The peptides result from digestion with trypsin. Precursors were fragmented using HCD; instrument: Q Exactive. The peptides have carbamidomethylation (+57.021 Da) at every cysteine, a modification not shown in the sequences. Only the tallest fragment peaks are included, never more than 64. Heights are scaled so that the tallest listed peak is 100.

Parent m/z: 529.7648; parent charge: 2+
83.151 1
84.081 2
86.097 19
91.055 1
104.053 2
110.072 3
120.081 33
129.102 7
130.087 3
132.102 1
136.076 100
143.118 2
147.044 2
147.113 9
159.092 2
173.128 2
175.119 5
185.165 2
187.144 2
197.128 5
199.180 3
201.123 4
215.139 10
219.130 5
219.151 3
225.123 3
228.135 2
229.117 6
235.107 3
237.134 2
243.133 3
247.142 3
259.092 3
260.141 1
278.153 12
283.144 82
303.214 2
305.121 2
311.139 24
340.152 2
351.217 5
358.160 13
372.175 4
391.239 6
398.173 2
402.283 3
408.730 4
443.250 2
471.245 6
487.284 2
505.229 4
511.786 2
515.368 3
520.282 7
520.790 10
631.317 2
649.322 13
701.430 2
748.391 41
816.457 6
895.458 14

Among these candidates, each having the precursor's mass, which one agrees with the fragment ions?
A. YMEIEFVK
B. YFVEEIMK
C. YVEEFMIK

YFVEEIMK, candidate B.

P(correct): 99%
Matched peaks: Y immonium = 136.076; a2+ = 283.144; y6+ = 748.391; F immonium = 120.081; b2+ = 311.139; L/I immonium = 86.097; y7+ = 895.458; y5+ = 649.322; internal-VEE = 358.160; y2+ = 278.153; internal-EI-CO = 215.139; y1+ = 147.113; y1-H2O+ = 129.102; y4+ = 520.282; y3+ = 391.239; internal-VEEI = 471.245; internal-VE = 229.117; internal-VE-CO = 201.123; internal-EEI = 372.175; internal-FVEE = 505.229; internal-FV = 247.142; y1-NH3+ = 130.087; internal-EI-H2O = 225.123; internal-EI = 243.133; internal-EE = 259.092; internal-FV-CO = 219.151; M immonium = 104.053; K-NH3 immonium = 84.081; y5-H2O+ = 631.317; internal-VEE-H2O = 340.152; y2-H2O+ = 260.141